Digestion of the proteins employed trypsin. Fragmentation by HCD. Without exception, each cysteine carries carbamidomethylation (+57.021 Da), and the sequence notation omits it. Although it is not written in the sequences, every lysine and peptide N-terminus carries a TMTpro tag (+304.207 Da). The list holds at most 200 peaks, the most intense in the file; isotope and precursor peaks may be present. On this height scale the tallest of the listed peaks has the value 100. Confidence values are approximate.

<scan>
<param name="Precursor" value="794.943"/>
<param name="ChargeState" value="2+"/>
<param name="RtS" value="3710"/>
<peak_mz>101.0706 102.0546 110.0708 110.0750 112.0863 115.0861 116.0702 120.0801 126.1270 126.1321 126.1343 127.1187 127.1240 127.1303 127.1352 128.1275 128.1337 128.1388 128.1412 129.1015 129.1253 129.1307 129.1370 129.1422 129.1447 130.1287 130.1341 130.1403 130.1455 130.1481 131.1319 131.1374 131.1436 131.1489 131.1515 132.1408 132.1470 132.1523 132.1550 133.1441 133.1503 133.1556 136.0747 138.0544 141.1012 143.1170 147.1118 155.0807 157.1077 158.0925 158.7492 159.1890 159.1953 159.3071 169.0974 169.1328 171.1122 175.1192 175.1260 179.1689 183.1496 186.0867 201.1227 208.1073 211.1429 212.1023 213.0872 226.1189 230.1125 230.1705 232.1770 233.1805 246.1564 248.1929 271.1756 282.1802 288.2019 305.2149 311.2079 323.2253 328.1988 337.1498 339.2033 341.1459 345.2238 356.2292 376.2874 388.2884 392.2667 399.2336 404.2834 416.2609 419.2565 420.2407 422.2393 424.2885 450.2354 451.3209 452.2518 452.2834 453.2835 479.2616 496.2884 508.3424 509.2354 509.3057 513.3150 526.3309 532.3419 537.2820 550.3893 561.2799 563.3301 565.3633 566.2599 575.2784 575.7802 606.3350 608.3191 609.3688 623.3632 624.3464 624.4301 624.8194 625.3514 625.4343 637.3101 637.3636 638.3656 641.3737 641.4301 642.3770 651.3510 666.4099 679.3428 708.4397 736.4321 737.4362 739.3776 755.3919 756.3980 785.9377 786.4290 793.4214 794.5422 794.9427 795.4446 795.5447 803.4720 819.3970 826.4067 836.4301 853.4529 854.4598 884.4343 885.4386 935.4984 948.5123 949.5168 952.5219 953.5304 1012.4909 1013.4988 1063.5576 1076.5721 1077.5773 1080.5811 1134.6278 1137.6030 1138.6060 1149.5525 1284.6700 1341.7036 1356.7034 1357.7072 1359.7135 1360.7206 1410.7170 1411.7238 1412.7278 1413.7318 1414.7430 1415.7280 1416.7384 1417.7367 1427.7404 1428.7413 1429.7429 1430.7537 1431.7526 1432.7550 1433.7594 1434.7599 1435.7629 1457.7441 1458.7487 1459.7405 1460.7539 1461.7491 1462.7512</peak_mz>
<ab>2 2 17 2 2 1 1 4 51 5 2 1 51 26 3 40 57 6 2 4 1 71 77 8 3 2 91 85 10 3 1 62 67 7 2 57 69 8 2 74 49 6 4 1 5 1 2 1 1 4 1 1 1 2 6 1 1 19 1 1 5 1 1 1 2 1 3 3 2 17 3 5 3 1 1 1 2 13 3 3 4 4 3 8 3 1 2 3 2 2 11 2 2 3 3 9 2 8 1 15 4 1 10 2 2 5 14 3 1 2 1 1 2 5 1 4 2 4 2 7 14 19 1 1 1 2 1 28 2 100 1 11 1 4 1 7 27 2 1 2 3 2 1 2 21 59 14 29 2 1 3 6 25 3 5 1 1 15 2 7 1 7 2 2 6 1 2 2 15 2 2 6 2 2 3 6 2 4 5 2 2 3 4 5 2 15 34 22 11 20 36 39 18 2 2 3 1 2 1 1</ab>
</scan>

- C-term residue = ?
  That is arginine (R).

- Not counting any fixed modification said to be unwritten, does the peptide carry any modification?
  No.

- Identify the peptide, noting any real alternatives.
  FGQVPDQPAGLR, 99%

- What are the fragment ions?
  Imm-Q (101.0706); Imm-R-NH3 (112.0863); Imm-F (120.0801); reporter (126.1270); reporter (126.1321); reporter (126.1343); reporter (127.1187); reporter (127.1240); reporter (127.1303); reporter (127.1352); reporter (128.1275); reporter (128.1337); reporter (128.1388); reporter (128.1412); reporter (129.1253); reporter (129.1307); reporter (129.1370); reporter (129.1422); reporter (129.1447); reporter (130.1287); reporter (130.1341); reporter (130.1403); reporter (130.1455); reporter (130.1481); reporter (131.1319); reporter (131.1374); reporter (131.1436); reporter (131.1489); reporter (131.1515); reporter (132.1408); reporter (132.1470); reporter (132.1523); reporter (132.1550); reporter (133.1441); reporter (133.1503); reporter (133.1556); internal PA-CO (141.1012); internal GL-CO (143.1170); y1-H2O (157.1077); y1-NH3 (158.0925); internal PA (169.0974); internal GL (171.1122); y1 (175.1192); internal GQ (186.0867); internal PD (213.0872); internal QP (226.1189); y2-NH3 (271.1756); y2 (288.2019); tag ion (305.2149); y3-NH3 (328.1988); internal PAGL (339.2033); internal PDQ (341.1459); y3 (345.2238); y4-NH3 (399.2336); y4 (416.2609); a1 (424.2885); b1 (452.2834); b1 isotope (453.2835); y5-NH3 (496.2884); internal PDQPA (509.2354); b2 (509.3057); y5 (513.3150); internal PDQPAG (566.2599); a3 (609.3688); y6-NH3 (624.3464); y6-NH3 isotope (625.3514); b3 (637.3636); b3 isotope (638.3656); y6 (641.3737); y6 isotope (642.3770); a4 (708.4397); b4 (736.4321); b4 isotope (737.4362); y7-NH3 (739.3776); y7 (756.3980); parent-H2O++ (785.9377); parent-NH3++ (786.4290); parent++ (794.9427); parent++ isotope (795.4446); y8-NH3 (836.4301); y8 (853.4529); y8 isotope (854.4598); y9-NH3 (935.4984); b6 (948.5123); b6 isotope (949.5168); y9 (952.5219); y9 isotope (953.5304); y10-NH3 (1063.5576); b7 (1076.5721); b7 isotope (1077.5773); y10 (1080.5811); y11 (1137.6030); y11 isotope (1138.6060)

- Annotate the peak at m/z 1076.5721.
  Ion: b7. m/z: 1076.5721. Corresponds to the first 7 residues (FGQVPDQ), charge 1+.

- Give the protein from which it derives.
  Guanine nucleotide-exchange factor SEC12 (PREB, Q9HCU5, Homo sapiens), residues 252 to 263.

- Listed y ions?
  y1, y2, y3, y4, y5, y6, y7, y8, y9, y10 and y11.

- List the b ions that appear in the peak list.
  b1, b2, b3, b4, b6 and b7.